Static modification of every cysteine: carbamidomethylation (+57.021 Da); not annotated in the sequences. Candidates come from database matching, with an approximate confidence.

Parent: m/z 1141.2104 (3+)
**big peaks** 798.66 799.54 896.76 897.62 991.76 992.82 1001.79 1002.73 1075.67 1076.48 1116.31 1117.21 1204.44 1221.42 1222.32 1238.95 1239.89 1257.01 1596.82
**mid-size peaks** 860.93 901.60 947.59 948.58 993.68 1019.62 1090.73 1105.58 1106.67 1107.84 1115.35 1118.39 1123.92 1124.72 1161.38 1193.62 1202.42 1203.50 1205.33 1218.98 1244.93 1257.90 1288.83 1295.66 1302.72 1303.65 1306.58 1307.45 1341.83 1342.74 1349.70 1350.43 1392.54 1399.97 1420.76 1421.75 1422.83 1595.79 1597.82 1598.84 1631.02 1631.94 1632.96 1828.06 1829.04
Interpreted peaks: {"1595.79": "y13", "798.66": "y13++", "896.76": "y15++ +PV", "1001.79": "y17++ +PL", "1202.42": "y21++", "947.59": "b12", "1105.58": "b14 +AS", "1420.76": "b17 +SPM", "1631.02": "b19 +PL", "1019.62": "b23++", "1631.94": "b19 iso1"}
Rank 1: AGPPPGSAAAAVASSPMPLPVPNEEFNFEEQNAK
Confidence in the match: tentative
Next best: none

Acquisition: Biological source: Chlamydomonas reinhardtii. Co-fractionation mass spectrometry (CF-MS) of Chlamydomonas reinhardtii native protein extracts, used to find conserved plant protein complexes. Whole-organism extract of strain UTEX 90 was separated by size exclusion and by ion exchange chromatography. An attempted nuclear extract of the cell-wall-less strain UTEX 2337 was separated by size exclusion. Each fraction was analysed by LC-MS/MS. Digestion of the proteins employed trypsin. Low-resolution MS/MS; allow 0.5 m/z on fragment masses.